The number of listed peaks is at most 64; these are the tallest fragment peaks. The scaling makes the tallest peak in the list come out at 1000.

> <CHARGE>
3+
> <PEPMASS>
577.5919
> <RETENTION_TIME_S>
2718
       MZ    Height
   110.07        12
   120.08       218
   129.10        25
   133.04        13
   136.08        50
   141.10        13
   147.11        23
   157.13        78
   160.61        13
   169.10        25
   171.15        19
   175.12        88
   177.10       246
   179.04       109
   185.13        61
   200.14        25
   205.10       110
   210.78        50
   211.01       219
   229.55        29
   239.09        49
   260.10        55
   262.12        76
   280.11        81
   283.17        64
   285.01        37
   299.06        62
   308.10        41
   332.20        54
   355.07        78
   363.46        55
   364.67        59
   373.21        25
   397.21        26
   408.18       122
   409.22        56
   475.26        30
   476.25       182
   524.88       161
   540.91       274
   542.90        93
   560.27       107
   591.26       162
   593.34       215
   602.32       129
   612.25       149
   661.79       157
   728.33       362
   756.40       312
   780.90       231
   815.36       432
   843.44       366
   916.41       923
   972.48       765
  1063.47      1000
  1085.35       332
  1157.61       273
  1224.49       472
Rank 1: GFGFVC[Carbamidomethyl]FTSHDEATR 99%
Mass error: +1.2 ppm | Matched intensity: 47% | Bond coverage: 11 of 14
Annotation: {"110.07": "imm(H)", "120.08": "imm(F)", "133.04": "imm(C(cam))", "175.12": "y1", "177.10": "a2", "205.10": "b2", "260.10": "internal VC[Carbamidomethyl]", "262.12": "b3", "280.11": "internal C[Carbamidomethyl]F-CO", "308.10": "internal C[Carbamidomethyl]F", "364.67": "y6++", "408.18": "y7++", "476.25": "y4", "591.26": "y5", "612.25": "y10++", "661.79": "y11++", "728.33": "y6", "815.36": "b7", "916.41": "b8", "1063.47": "y9"}

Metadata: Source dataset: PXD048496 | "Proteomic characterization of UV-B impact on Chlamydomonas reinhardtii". Origin (species): Chlamydomonas reinhardtii. Conditions of this sample: material: cells, membrane-enriched pellet; treatment: control (UV-B blocked); time: 16 h; medium: High Salt Medium. Protease: trypsin. What were the spectra measured on? Q Exactive HF.